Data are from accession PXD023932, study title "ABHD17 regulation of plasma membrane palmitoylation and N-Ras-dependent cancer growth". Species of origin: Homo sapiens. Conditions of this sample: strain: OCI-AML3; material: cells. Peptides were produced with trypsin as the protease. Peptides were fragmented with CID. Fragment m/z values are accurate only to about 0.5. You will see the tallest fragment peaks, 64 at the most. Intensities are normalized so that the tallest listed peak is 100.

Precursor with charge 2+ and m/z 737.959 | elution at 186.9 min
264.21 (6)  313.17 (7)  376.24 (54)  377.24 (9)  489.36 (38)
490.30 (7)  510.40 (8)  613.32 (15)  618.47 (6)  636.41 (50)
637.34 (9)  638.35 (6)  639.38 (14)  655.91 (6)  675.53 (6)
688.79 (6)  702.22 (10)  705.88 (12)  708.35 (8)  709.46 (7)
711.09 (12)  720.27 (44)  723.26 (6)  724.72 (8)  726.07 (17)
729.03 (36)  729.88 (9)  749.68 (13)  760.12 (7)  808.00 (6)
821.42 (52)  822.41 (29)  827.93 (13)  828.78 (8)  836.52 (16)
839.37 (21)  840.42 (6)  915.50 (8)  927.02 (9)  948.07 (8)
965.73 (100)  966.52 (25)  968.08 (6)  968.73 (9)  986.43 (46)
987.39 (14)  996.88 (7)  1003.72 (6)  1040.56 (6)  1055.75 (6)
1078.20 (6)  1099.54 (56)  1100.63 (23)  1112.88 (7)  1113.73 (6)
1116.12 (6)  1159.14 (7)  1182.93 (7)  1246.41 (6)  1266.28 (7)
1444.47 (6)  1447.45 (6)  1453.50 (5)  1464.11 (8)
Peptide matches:
1. [Acetyl]-AAVILESIFLK[TMT6plex] (firm, 99%)
PTMs: acetylation on the N-terminus and a TMT 6/10/11-plex tag on K11 | Elemental formula: C68[13C]4H120N13[15N]O18 | Explained intensity: 62% | Backbone bonds with an ion: 6 of 10 | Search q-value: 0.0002 | Neutral mass: 1473.903 Da
Matched peaks: 376.24: y1 | 377.24: y1+i | 489.36: y2 | 490.30: y2+i | 510.40: b5 | 618.47: y3-H2O | 636.41: y3 | 637.34: y3+i | 639.38: b6 | 708.35: b7-H2O | 729.03: parent-H2O^2 | 749.68: y4 | 821.42: b8-H2O | 822.41: b8-H2O+i | 836.52: y5 | 839.37: b8 | 840.42: b8+i | 965.73: y6 | 986.43: b9 | 987.39: b9+i | 1099.54: b10 | 1100.63: b10+i